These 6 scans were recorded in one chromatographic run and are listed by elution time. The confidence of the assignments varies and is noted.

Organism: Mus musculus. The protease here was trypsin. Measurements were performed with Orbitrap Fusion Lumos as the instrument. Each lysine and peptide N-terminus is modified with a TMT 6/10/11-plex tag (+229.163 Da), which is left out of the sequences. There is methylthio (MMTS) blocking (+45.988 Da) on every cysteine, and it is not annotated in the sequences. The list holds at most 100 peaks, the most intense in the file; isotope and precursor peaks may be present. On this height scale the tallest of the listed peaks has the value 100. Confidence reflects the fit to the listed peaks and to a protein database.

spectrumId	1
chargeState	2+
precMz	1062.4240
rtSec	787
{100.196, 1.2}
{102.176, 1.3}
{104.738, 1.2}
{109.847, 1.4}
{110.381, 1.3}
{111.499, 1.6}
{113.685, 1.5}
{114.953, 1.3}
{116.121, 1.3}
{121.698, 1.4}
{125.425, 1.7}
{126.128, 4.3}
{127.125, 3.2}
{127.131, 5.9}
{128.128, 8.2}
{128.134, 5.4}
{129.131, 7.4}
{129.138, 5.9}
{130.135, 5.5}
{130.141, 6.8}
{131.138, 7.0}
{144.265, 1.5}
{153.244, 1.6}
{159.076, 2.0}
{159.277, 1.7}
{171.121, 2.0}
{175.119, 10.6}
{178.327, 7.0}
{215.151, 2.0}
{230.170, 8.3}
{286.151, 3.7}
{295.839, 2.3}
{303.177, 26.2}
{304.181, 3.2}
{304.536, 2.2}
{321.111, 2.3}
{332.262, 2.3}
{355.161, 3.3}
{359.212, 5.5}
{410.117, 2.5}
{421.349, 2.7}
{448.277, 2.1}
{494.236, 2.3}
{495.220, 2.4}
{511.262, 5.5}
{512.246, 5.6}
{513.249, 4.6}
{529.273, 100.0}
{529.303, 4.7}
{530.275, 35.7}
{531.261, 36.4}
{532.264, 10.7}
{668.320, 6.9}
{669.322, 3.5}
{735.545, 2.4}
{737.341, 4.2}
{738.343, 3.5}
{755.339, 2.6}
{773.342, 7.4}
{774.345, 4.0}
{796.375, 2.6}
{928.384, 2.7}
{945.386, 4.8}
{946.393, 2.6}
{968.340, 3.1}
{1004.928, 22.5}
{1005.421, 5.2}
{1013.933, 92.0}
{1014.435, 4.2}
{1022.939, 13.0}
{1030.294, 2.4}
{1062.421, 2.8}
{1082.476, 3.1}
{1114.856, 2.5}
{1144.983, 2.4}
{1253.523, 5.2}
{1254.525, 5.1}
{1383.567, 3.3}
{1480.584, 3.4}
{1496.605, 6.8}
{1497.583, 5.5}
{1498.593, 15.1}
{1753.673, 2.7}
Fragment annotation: 126.128 -> reporter ion, 127.125 -> reporter ion, 127.131 -> reporter ion, 128.128 -> reporter ion, 128.134 -> reporter ion, 129.131 -> reporter ion, 129.138 -> reporter ion, 130.135 -> reporter ion, 130.141 -> reporter ion, 131.138 -> reporter ion, 175.119 -> y_1, 230.170 -> whole tag, 286.151 -> y_2-NH3, 303.177 -> y_2, 304.181 -> y_2 13C, 355.161 -> int(PEQ), 359.212 -> b_1, 511.262 -> y_4-H2O, 512.246 -> y_4-NH3, 529.273 -> y_4, 530.275 -> y_4 13C, 531.261 -> b_3, 532.264 -> b_3 13C, 668.320 -> b_4, 669.322 -> b_4 13C, 737.341 -> b_5-H3PO4, 738.343 -> b_5-H3PO4 13C, 773.342 -> y_6, 774.345 -> y_6 13C, 945.386 -> y_8, 946.393 -> y_8 13C, 1062.421 -> parent^2, 1253.523 -> b_10-H3PO4, 1254.525 -> b_10-H3PO4 13C, 1497.583 -> b_12-H3PO4
ID: EGDHS(+79.97)SQEGDEDPEQR 55%; EGDHSS(+79.97)QEGDEDPEQR 40%
Too few site-determining ions to place the modification firmly.
Taxon: Mus musculus

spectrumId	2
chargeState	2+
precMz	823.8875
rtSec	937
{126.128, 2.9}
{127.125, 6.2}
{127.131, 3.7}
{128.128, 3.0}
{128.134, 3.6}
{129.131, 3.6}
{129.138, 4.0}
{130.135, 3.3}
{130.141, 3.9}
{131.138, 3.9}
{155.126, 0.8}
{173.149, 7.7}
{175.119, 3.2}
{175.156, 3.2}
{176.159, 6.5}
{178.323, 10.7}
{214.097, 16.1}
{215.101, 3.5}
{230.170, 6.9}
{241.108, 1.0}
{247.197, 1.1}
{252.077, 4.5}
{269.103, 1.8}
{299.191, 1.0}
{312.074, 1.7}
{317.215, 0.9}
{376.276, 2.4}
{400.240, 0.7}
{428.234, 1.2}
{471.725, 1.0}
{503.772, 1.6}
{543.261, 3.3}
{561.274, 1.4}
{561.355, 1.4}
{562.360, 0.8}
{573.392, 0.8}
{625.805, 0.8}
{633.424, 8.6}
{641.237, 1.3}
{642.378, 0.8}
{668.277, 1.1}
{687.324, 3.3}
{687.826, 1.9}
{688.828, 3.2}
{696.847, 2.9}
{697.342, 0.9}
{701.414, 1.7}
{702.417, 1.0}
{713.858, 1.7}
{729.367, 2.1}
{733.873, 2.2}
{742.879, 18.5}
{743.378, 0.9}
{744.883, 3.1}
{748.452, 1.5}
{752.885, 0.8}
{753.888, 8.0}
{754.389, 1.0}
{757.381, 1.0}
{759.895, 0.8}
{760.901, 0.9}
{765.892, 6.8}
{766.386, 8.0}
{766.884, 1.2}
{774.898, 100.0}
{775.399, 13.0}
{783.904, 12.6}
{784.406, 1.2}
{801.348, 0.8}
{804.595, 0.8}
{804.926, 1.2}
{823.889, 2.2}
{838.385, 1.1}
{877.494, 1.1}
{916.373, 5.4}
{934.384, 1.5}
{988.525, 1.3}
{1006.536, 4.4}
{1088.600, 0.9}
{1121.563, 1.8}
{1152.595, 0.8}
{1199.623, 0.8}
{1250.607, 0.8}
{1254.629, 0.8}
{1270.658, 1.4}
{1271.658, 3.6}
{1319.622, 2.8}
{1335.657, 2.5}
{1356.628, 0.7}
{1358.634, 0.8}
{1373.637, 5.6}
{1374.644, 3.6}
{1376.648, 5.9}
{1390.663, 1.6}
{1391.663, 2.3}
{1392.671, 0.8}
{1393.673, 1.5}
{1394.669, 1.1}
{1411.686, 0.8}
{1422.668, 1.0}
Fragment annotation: 126.128 -> reporter ion, 127.125 -> reporter ion, 127.131 -> reporter ion, 128.128 -> reporter ion, 128.134 -> reporter ion, 129.131 -> reporter ion, 129.138 -> reporter ion, 130.135 -> reporter ion, 130.141 -> reporter ion, 131.138 -> reporter ion, 175.119 -> y_1, 230.170 -> whole tag, 428.234 -> b_2-H3PO4, 503.772 -> y_6^2, 543.261 -> b_3-H3PO4, 625.805 -> y_8^2, 633.424 -> y_3, 641.237 -> b_3, 748.452 -> y_4, 774.898 -> parent-H3PO4^2, 775.399 -> parent-H3PO4^2 13C, 801.348 -> b_5-H3PO4, 823.889 -> parent^2, 877.494 -> y_5, 916.373 -> b_6-H3PO4, 988.525 -> y_6-H2O, 1006.536 -> y_6, 1121.563 -> y_7, 1250.607 -> y_8
ID: S(+79.97)EDEEDTKR 95%
Calculated mass: 1645.7602 Da
Taxon: Mus musculus

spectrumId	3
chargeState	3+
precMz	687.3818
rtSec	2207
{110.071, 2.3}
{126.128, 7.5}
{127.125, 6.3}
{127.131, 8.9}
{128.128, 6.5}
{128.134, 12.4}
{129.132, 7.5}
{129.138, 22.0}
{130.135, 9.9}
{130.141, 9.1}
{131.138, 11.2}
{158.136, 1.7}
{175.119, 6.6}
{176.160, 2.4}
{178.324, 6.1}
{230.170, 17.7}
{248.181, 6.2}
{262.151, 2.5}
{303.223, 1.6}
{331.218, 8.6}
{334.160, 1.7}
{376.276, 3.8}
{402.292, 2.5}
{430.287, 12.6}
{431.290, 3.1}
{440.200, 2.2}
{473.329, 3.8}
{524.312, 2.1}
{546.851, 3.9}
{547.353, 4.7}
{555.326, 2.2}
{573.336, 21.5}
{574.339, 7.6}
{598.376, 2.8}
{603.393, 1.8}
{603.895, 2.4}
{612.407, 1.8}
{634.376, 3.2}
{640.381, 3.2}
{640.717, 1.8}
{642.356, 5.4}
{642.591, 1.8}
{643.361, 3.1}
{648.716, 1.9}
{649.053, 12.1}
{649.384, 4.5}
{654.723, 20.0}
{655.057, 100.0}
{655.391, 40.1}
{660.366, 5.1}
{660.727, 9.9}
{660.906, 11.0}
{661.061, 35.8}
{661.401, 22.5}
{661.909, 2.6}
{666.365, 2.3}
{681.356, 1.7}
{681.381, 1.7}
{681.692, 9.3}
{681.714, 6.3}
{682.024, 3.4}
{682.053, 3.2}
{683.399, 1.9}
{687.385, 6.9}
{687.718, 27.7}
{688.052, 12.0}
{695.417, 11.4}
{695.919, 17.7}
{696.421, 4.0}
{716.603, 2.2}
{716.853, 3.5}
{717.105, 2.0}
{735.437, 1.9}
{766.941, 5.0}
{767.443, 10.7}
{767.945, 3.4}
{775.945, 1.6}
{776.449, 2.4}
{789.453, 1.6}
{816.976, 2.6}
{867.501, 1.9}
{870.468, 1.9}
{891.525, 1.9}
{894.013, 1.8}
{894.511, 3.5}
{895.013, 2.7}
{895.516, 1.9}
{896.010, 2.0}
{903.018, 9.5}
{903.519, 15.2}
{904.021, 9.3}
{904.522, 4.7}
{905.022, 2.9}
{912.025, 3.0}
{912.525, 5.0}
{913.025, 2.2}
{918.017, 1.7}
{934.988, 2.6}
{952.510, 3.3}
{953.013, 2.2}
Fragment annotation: 110.071 -> imm H, 126.128 -> reporter ion, 127.125 -> reporter ion, 127.131 -> reporter ion, 128.128 -> reporter ion, 128.134 -> reporter ion, 129.132 -> reporter ion, 129.138 -> reporter ion, 130.135 -> reporter ion, 130.141 -> reporter ion, 131.138 -> reporter ion, 175.119 -> y_1, 230.170 -> whole tag, 262.151 -> y_2, 303.223 -> a_1, 331.218 -> b_1, 402.292 -> a_2, 430.287 -> b_2, 431.290 -> b_2 13C, 546.851 -> b_6^2, 547.353 -> b_6^2 13C, 555.326 -> y_5-H2O, 573.336 -> y_5, 574.339 -> y_5 13C, 598.376 -> b_4, 603.393 -> b_7^2, 603.895 -> b_7^2 13C, 642.356 -> y_6-H3PO4, 643.361 -> y_6-H3PO4 13C, 654.723 -> parent-H3PO4^3, 660.906 -> b_8^2, 681.381 -> parent-H2O^3, 687.385 -> parent^3, 695.417 -> b_9-H3PO4^2, 695.919 -> b_9-H3PO4^2 13C, 696.421 -> b_9-H3PO4^2 13C2, 735.437 -> b_5, 766.941 -> y_12-H3PO4^2, 870.468 -> y_8-H3PO4, 891.525 -> int(PAHKLD)
ID: TVPAHKLDS(+79.97)PTLSR 99%
Calculated mass: 2059.1233 Da
Taxon: Mus musculus

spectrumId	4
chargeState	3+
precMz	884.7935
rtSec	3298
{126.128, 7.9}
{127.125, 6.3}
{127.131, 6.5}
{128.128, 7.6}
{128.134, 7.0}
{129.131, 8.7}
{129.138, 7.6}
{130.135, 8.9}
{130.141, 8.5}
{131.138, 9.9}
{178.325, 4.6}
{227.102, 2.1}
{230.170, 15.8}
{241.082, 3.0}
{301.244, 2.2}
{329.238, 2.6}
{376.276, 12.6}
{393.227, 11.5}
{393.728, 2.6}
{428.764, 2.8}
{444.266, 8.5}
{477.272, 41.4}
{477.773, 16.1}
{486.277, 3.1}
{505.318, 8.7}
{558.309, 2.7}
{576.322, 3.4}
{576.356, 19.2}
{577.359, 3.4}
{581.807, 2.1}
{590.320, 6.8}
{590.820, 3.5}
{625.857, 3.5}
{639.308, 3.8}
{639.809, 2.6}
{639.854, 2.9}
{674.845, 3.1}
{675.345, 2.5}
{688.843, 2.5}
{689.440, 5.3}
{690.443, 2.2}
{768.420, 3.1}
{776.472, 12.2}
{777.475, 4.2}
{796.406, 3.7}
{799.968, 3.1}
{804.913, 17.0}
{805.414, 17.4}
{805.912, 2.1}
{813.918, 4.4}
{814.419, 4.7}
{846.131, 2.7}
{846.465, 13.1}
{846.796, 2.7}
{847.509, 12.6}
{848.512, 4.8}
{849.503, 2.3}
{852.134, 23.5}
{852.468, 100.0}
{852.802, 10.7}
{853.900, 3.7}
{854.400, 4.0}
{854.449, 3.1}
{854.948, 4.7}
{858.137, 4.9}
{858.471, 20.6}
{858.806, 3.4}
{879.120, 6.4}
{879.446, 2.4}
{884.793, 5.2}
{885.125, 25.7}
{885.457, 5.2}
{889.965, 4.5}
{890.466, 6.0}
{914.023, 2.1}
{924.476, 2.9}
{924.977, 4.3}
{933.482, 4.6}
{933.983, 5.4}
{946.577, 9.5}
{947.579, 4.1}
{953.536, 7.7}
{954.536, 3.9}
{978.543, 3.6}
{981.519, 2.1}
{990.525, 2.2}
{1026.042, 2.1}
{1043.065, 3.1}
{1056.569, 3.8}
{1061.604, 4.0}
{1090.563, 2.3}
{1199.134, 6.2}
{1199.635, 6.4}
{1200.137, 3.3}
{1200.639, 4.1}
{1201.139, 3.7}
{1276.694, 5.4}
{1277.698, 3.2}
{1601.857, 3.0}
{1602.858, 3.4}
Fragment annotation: 126.128 -> reporter ion, 127.125 -> reporter ion, 127.131 -> reporter ion, 128.128 -> reporter ion, 128.134 -> reporter ion, 129.131 -> reporter ion, 129.138 -> reporter ion, 130.135 -> reporter ion, 130.141 -> reporter ion, 131.138 -> reporter ion, 230.170 -> whole tag, 301.244 -> a_1, 329.238 -> b_1, 376.276 -> y_1, 393.227 -> b_5^2, 393.728 -> b_5^2 13C, 444.266 -> b_2, 477.272 -> b_7-H3PO4^2, 477.773 -> b_7-H3PO4^2 13C, 558.309 -> b_3, 590.320 -> b_9-H3PO4^2, 590.820 -> b_9-H3PO4^2 13C, 639.308 -> b_9^2, 639.809 -> b_9^2 13C, 639.854 -> b_10-H3PO4^2, 688.843 -> b_10^2, 768.420 -> b_5-NH3, 804.913 -> b_14-H3PO4^2, 805.414 -> b_14-H3PO4^2 13C, 805.912 -> b_14-H3PO4^2 13C2, 853.900 -> b_14^2, 854.400 -> b_14^2 13C, 854.449 -> b_15-H3PO4^2, 854.948 -> b_15-H3PO4^2 13C, 889.965 -> b_16-H3PO4^2, 890.466 -> b_16-H3PO4^2 13C, 924.977 -> y_16-H2O^2, 933.482 -> b_17-H3PO4^2, 933.983 -> b_17-H3PO4^2 13C, 953.536 -> b_7-H3PO4, 954.536 -> b_7-H3PO4 13C
ID: VDNARVS(+79.97)PEVGSADVASIAQK picked at isotope +1 90%
Calculated mass: 2650.3733 Da
Taxon: Mus musculus

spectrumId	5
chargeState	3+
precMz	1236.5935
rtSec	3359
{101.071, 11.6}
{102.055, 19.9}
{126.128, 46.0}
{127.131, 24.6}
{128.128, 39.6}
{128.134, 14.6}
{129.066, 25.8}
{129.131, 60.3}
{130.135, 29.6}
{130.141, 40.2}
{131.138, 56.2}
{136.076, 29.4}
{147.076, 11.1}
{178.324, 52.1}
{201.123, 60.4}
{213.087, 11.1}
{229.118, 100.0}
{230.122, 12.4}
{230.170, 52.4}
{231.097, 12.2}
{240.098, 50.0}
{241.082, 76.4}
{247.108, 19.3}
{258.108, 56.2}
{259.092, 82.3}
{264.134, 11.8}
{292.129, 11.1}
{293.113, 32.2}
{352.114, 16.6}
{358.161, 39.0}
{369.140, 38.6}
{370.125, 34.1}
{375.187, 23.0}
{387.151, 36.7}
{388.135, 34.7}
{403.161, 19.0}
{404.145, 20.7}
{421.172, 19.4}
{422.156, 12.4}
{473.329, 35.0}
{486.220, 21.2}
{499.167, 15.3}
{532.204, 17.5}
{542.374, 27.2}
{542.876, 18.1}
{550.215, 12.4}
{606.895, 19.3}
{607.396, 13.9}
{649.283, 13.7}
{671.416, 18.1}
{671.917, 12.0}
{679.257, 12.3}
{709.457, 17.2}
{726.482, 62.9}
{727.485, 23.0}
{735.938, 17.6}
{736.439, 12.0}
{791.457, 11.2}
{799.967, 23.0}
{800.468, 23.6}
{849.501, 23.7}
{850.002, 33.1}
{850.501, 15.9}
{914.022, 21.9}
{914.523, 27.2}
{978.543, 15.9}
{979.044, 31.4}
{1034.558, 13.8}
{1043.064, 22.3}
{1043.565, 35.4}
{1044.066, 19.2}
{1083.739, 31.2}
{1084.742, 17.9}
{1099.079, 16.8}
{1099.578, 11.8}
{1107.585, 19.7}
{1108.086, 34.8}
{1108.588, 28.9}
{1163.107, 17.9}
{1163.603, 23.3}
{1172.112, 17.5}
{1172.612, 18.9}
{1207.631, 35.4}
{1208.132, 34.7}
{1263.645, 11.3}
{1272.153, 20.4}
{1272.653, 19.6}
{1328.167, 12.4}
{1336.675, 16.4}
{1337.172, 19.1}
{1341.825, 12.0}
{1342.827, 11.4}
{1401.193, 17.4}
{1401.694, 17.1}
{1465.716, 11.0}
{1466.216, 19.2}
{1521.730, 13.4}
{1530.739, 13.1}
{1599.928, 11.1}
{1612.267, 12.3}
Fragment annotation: 101.071 -> imm Q, 102.055 -> imm E, 126.128 -> reporter ion, 127.131 -> reporter ion, 128.128 -> reporter ion, 128.134 -> reporter ion, 129.131 -> reporter ion, 130.135 -> reporter ion, 130.141 -> reporter ion, 131.138 -> reporter ion, 136.076 -> imm Y, 230.170 -> whole tag, 358.161 -> int(EEV), 369.140 -> int(QEE-H2O), 370.125 -> int(EEE-H2O), 387.151 -> int(QEE), 388.135 -> int(EEE), 403.161 -> int(QYE-H2O), 404.145 -> int(YEE-H2O), 421.172 -> int(QYE), 422.156 -> int(YEE), 473.329 -> y_2, 486.220 -> int(EEVQ), 542.374 -> y_5^2, 542.876 -> y_5^2 13C, 550.215 -> int(QYEE), 606.895 -> y_6^2, 607.396 -> y_6^2 13C, 671.416 -> y_7^2, 671.917 -> y_7^2 13C, 709.457 -> y_4-NH3, 726.482 -> y_4, 727.485 -> y_4 13C, 735.938 -> y_8^2, 736.439 -> y_8^2 13C, 791.457 -> y_9-NH3^2, 799.967 -> y_9^2, 800.468 -> y_9^2 13C, 849.501 -> y_10^2, 850.002 -> y_10^2 13C, 850.501 -> y_10^2 13C2, 914.022 -> y_11^2, 914.523 -> y_11^2 13C, 978.543 -> y_12^2, 979.044 -> y_12^2 13C, 1034.558 -> y_13-NH3^2, 1043.064 -> y_13^2, 1043.565 -> y_13^2 13C, 1044.066 -> y_13^2 13C2, 1083.739 -> y_5, 1084.742 -> y_5 13C, 1099.079 -> y_14-NH3^2, 1099.578 -> y_14-NH3^2 13C, 1107.585 -> y_14^2, 1108.086 -> y_14^2 13C, 1108.588 -> y_14^2 13C2, 1163.107 -> y_15-NH3^2, 1163.603 -> y_15-NH3^2 13C, 1341.825 -> y_7, 1342.827 -> y_7 13C
ID: EQYEEEEEAQEEEEVQEEEKPRPK 99%
Calculated mass: 3706.7942 Da
Taxon: Mus musculus

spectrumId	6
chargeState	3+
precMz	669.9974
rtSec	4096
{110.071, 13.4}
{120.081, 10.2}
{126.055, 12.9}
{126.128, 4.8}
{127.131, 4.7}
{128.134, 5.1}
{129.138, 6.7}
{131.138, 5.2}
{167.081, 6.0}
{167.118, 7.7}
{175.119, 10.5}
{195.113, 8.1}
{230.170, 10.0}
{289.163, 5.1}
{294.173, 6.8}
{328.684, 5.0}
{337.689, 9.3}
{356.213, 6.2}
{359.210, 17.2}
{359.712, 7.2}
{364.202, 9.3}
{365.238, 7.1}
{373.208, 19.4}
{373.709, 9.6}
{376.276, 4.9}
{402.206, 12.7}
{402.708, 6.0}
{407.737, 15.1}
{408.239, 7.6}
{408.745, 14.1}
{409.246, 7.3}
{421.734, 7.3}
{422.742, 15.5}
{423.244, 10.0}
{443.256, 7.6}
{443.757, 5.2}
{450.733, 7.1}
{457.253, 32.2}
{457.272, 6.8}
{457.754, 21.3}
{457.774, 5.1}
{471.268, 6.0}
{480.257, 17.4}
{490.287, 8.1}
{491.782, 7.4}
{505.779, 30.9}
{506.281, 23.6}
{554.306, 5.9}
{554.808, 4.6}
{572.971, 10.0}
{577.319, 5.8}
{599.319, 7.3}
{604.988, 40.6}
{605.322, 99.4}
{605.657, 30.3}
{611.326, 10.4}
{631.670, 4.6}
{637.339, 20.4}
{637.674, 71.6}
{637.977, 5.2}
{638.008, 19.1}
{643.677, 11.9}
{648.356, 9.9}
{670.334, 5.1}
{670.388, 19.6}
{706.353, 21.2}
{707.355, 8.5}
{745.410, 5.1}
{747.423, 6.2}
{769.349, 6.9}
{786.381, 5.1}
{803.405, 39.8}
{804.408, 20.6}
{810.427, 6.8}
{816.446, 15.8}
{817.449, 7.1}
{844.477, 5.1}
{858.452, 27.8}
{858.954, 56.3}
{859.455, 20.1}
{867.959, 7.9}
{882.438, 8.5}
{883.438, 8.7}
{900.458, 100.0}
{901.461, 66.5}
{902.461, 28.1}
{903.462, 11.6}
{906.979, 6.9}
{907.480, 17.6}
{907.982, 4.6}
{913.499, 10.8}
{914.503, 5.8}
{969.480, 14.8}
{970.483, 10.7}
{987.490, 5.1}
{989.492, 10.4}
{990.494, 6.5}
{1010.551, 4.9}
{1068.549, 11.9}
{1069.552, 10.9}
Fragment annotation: 120.081 -> imm F, 126.128 -> reporter ion, 127.131 -> reporter ion, 128.134 -> reporter ion, 129.138 -> reporter ion, 131.138 -> reporter ion, 175.119 -> y_1, 230.170 -> whole tag, 402.206 -> y_7^2, 402.708 -> y_7^2 13C, 450.733 -> y_8^2, 480.257 -> y_4, 637.339 -> parent-H3PO4^3, 706.353 -> y_6, 707.355 -> y_6 13C, 786.381 -> y_7-NH3, 803.405 -> y_7, 804.408 -> y_7 13C, 883.438 -> y_8-NH3, 900.458 -> y_8, 901.461 -> y_8 13C, 902.461 -> y_8 13C2, 903.462 -> y_8 13C3, 969.480 -> y_9-H3PO4, 970.483 -> y_9-H3PO4 13C, 1010.551 -> b_8-H3PO4, 1068.549 -> y_10-H3PO4, 1069.552 -> y_10-H3PO4 13C
ID: PPPYSAVS(+79.97)PPPEAFSR 95%
Calculated mass: 2006.9706 Da
Taxon: Mus musculus